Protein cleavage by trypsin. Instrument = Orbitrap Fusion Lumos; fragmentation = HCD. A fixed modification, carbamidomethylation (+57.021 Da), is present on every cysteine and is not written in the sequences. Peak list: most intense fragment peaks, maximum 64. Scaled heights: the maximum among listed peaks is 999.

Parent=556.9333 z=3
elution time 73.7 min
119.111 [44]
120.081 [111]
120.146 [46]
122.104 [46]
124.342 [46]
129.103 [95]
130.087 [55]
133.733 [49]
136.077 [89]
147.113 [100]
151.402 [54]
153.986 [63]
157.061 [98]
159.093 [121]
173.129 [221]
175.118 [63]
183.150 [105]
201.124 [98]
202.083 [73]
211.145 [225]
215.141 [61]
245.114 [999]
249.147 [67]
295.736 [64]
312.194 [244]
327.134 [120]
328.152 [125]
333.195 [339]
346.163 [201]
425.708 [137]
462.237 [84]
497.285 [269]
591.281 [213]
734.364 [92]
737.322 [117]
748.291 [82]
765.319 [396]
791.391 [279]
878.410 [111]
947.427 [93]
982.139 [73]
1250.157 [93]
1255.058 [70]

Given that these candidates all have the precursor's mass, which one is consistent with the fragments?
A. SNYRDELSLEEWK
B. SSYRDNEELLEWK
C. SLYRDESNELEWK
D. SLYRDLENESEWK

Which one? A, SNYRDELSLEEWK.

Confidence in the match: 99%
Assigned peaks: y1 (147.113); y2 (333.195); y3 (462.237); y4 (591.281); y6 (791.391); y11(2+) (734.364); b2 (202.083); b6 (765.319); b7 (878.410); y1-H2O (129.103); y1-NH3 (130.087); b6-NH3 (748.291); b8-H2O (947.427); a6 (737.322); Y immonium (136.077); W immonium (159.093)